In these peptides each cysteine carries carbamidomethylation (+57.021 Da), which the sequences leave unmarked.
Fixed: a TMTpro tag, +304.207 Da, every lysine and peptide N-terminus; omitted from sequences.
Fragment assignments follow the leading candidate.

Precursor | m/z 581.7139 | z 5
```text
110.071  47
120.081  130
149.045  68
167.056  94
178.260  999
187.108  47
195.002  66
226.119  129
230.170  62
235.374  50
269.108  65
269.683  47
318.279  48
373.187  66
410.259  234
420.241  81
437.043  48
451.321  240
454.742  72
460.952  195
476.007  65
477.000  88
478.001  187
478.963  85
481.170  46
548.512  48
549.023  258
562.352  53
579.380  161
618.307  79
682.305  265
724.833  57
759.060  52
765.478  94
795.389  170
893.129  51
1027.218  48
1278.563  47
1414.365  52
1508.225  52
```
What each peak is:
Imm-F: 120.081
PQF internal: 373.187
b_1: 420.241
y_1: 451.321
y_2-17: 562.352
y_2: 579.380
b_3-64: 618.307
b_3: 682.305
y_4: 765.478
b_4: 795.389
Call: DM[+15.9949]DLIDVNEAFAPQFLSVQK
Assignment confidence: 90%
Matched intensity: 28%
Backbone bonds with an ion: 6 of 19
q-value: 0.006
Species: Mus musculus
Order not fixed by the main ion series: M2-D3, I5-L16, S17-V18

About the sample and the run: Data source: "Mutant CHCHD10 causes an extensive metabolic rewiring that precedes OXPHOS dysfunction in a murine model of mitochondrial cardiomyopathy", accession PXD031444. Derived from Mus musculus. Sample details: material: heart. The proteins underwent trypsin digestion. Mass spectrometer Orbitrap Fusion Lumos, fragmentation HCD.